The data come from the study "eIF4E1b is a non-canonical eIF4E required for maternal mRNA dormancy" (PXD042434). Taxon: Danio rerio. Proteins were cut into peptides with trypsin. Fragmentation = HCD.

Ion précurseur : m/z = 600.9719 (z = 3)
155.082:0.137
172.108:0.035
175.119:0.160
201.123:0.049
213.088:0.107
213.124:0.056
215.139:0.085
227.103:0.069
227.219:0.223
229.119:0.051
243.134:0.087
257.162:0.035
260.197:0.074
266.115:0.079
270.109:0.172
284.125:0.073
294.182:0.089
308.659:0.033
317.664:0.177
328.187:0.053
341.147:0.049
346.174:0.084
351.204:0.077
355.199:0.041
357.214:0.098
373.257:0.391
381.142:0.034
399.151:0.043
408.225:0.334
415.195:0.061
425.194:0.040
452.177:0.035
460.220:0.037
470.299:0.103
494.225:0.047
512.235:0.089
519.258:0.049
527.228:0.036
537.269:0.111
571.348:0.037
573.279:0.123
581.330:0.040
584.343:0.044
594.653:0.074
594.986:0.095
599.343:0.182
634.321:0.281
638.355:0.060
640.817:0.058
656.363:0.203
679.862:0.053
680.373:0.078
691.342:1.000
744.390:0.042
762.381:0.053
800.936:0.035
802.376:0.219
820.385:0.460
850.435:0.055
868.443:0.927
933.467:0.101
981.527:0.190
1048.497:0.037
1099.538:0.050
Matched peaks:
294.182 → y2
351.204 → y3
408.225 → y4
537.269 → y5
634.321 → y6
317.664 → y6²⁺
691.342 → y7
346.174 → y7²⁺
820.385 → y8
933.467 → y9
1048.497 → y10
573.279 → y11²⁺
357.214 → b3
470.299 → b4
599.343 → b5
656.363 → b6
868.443 → b8
981.527 → b9
519.258 → y5-H2O
308.659 → y6-H2O²⁺
802.376 → y8-H2O
581.330 → b5-H2O
638.355 → b6-H2O
850.435 → b8-H2O
571.348 → a5
155.082 → int. GP
201.123 → int. VE-CO
213.088 → int. PD
215.139 → int. EL-CO
227.103 → int. PE
229.119 → int. VE
243.134 → int. EL
266.115 → int. EGP-H2O
270.109 → int. GPD
284.125 → int. EGP
341.147 → int. GPEG
399.151 → int. EGPD
512.235 → int. PDIEG
Interpretation: KVELEGPDIEGPEGGFK (prob. 99%)
Mods: none; Chemical formula: C80H125N19O28; Calculated monoisotopic mass: 1799.8941 Da; Error: -0.2 ppm; Explained intensity: 76%; Backbone bonds with an ion: 13 of 16; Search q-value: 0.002; Protein's organism: Danio rerio; Observed mass: 1799.894 Da; Specificity: one end was not made by the enzyme; Order not shown by the fragments: K1-E3, F16-K17